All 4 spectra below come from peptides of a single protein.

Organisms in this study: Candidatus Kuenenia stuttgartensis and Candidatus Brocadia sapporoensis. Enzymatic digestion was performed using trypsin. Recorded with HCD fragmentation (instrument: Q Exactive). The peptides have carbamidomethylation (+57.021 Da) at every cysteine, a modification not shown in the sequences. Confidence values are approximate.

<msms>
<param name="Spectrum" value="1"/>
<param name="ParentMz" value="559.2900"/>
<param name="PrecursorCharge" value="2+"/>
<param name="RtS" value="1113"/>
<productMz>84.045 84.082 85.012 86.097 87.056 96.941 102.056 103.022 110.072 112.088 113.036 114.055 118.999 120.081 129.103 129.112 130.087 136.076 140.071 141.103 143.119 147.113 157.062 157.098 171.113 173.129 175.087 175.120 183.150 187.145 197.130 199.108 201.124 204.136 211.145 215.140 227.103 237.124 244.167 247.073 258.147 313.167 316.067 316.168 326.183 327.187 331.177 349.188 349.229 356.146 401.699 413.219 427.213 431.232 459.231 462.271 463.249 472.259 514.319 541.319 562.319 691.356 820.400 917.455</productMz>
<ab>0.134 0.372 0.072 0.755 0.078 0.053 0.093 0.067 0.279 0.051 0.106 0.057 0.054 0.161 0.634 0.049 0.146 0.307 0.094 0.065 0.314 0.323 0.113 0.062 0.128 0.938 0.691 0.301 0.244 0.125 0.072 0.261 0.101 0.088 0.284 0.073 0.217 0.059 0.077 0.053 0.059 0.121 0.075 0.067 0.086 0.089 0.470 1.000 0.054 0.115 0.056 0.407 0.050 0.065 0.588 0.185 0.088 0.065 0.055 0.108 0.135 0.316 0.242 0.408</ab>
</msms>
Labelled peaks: 175.120 is y1 | 463.249 is y3 | 562.319 is y4 | 691.356 is y5 | 820.400 is y6 | 917.455 is y7 | 459.231 is y7++ | 201.124 is b2 | 401.699 is y6-H2O++ | 173.129 is a2 | 356.146 is PEE internal | 84.045 is immonium E-H2O | 84.082 is immonium K-NH3 | 86.097 is immonium L/I | 102.056 is immonium E | 112.088 is immonium R-NH3
Possible sequences:
1. SIPEEVCKR (confident)

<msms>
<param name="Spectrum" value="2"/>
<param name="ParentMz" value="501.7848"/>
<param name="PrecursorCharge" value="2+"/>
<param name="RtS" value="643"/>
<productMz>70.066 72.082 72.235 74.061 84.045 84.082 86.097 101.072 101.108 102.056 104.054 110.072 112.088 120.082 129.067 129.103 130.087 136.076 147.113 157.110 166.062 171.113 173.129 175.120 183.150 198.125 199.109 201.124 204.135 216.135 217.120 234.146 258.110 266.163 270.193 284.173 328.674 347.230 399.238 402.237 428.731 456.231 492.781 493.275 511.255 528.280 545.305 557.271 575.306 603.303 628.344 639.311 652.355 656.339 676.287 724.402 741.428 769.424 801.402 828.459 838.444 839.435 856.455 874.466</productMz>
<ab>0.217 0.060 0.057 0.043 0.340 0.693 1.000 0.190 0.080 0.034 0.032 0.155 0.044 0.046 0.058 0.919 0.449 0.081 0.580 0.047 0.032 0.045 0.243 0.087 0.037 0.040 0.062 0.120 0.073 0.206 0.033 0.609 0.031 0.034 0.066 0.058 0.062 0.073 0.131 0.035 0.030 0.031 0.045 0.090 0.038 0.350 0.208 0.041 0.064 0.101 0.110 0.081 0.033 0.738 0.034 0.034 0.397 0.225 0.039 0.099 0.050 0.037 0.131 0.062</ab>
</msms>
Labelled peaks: 147.113 is y1 | 234.146 is y2 | 347.230 is y3 | 270.193 is b2 | 399.238 is b3 | 528.280 is b4 | 656.339 is b5 | 328.674 is b5++ | 769.424 is b6 | 856.455 is b7 | 428.731 is b7++ | 129.103 is y1-H2O | 130.087 is y1-NH3 | 216.135 is y2-H2O | 217.120 is y2-NH3 | 511.255 is b4-NH3 | 639.311 is b5-NH3 | 838.444 is b7-H2O | 839.435 is b7-NH3 | 628.344 is a5 | 741.428 is a6 | 828.459 is a7 | 492.781 is precursor-H2O++ | 493.275 is precursor-NH3++ | 173.129 is LS-CO internal | 201.124 is LS internal | 258.110 is EQ internal | 84.045 is immonium E-H2O | 84.082 is immonium K-NH3 | 86.097 is immonium L/I | 101.072 is immonium Q | 101.108 is immonium K | 102.056 is immonium E | 112.088 is immonium R-NH3
Possible sequences:
1. RIEEQLSK (confident)

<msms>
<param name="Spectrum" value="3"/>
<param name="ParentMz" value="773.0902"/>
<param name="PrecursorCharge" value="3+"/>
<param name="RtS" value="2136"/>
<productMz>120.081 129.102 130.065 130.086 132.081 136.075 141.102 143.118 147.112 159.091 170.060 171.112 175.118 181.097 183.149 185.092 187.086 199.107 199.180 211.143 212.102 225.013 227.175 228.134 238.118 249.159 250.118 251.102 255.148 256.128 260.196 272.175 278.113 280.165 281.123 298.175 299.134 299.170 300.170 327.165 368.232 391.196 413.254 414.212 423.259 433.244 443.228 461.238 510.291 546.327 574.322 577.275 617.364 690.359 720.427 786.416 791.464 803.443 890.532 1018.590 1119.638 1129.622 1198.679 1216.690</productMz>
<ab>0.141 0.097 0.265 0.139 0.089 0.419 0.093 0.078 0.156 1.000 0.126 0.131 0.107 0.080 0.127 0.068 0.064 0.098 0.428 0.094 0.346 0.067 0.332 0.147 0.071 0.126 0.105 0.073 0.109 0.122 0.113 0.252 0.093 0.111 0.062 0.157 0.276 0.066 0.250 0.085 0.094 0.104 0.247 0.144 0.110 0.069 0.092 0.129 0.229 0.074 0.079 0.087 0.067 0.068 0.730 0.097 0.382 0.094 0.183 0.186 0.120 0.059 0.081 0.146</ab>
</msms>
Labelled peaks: 147.112 is y1 | 260.196 is y2 | 423.259 is y3 | 510.291 is y4 | 720.427 is y6 | 791.464 is y7 | 890.532 is y8 | 1018.590 is y10 | 1119.638 is y11 | 1216.690 is y12 | 227.175 is b2 | 413.254 is b3 | 803.443 is b6 | 129.102 is y1-H2O | 130.086 is y1-NH3 | 1198.679 is y12-H2O | 786.416 is b6-NH3 | 199.180 is a2 | 143.118 is AV-CO internal | 171.112 is AV internal | 181.097 is PT-H2O internal | 183.149 is PL-CO internal | 185.092 is SP internal | 199.107 is PT internal | 211.143 is PL internal | 212.102 is PN internal | 228.134 is LN internal | 238.118 is PTG-H2O internal | 250.118 is NY-CO internal | 251.102 is SY internal | 256.128 is PTG internal | 272.175 is LW-CO internal | 278.113 is NY internal | 280.165 is PLS-H2O internal | 281.123 is PNS-H2O internal | 298.175 is PLS internal | 299.134 is PNS internal | 299.170 is GAVA internal | 300.170 is LW internal | 327.165 is PTGA internal | 391.196 is LNY internal | 414.212 is WLN internal | 461.238 is PLSY internal | 574.322 is PLSYL internal | 577.275 is WLNY internal | 136.075 is immonium Y | 159.091 is immonium W
Possible sequences:
1. ILWLNYPNSPTGAVAPLSYLK (confident)

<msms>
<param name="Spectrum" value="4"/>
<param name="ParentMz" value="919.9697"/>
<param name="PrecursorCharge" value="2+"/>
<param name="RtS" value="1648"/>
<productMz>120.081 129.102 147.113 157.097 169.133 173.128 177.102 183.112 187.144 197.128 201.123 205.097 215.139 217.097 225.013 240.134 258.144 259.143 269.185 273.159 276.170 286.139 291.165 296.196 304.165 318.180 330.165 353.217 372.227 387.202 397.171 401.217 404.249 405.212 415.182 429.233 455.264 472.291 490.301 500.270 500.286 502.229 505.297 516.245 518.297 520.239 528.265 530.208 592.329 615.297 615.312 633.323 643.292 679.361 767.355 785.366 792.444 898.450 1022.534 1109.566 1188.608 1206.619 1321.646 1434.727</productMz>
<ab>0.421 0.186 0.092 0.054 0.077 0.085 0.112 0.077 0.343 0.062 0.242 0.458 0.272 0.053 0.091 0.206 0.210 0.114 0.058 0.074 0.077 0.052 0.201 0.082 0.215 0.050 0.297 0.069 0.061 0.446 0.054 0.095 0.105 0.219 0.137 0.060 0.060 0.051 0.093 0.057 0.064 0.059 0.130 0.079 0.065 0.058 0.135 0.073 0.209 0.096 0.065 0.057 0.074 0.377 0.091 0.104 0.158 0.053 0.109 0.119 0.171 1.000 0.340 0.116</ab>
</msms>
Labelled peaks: 147.113 is y1 | 291.165 is y3 | 404.249 is y4 | 505.297 is y5 | 592.329 is y6 | 679.361 is y7 | 792.444 is y8 | 1022.534 is y10 | 1109.566 is y11 | 1206.619 is y12 | 1321.646 is y13 | 1434.727 is y14 | 205.097 is b2 | 304.165 is b3 | 405.212 is b4 | 518.297 is b5 | 633.323 is b6 | 129.102 is y1-H2O | 1188.608 is y12-H2O | 387.202 is b4-H2O | 500.286 is b5-H2O | 615.312 is b6-H2O | 177.102 is a2 | 276.170 is a3 | 490.301 is a5 | 157.097 is GV internal | 173.128 is VT-CO internal | 183.112 is VT-H2O internal | 187.144 is TL-CO internal | 197.128 is TL-H2O internal | 201.123 is VT internal | 215.139 is TL internal | 240.134 is GVT-H2O internal | 258.144 is GVT internal | 286.139 is PST internal | 330.165 is TLD internal | 415.182 is PSTE internal | 429.233 is VTLD internal | 528.265 is PSTEI internal | 615.297 is PSTEIS internal | 120.081 is immonium F
Possible sequences:
1. FGVTLDPSTEISSTIGSK (confident)

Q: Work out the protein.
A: LL-diaminopimelate aminotransferase (dapC, Q1Q3U7, Kuenenia stuttgartiensis).

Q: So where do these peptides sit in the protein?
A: FGVTLDPSTEISSTIGSK (87-104), SIPEEVCKR (159-167), ILWLNYPNSPTGAVAPLSYLK (170-190), RIEEQLSK (386-393).

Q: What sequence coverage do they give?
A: Sequence coverage is 14% (56 of 395 residues).